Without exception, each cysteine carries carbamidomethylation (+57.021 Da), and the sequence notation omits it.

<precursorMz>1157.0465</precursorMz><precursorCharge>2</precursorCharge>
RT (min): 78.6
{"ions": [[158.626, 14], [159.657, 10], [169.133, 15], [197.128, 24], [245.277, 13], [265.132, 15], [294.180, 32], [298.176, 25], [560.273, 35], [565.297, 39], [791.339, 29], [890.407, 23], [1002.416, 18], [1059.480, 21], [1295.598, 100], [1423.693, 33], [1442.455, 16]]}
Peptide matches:
1. PVTFDCAVKPSVTCVDQDFK | highly likely, 90%
PTMs: only the fixed ones
Molecular formula: C101H157N25O33S2
Monoisotopic mass: 2312.0817 Da
Share of listed intensity explained: 68%
Bond coverage: 7 of 19
From protein: TM2 domain-containing protein 3 (TM2D3, Q9BRN9)
Location: 95-114
Species: Homo sapiens
Measured neutral mass: 2312.078 Da
Stretches of unproven order: P1-V2, F4-D5, C6-A7, P10-D18, F19-K20
Annotation:
294.180  y2
1295.598  y11
1423.693  y12
197.128  b2
298.176  b3
560.273  b5
791.339  b7
890.407  b8
169.133  a2

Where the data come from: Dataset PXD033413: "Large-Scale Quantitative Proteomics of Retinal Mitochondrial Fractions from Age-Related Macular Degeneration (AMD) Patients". Origin (species): Homo sapiens. Recorded for this sample: material: retinal pigment epithelium, organelle-enriched fraction; clinical group: no AMD (Minnesota Grading System stage 1). Proteins were digested with trypsin. The data come from Orbitrap Fusion Lumos.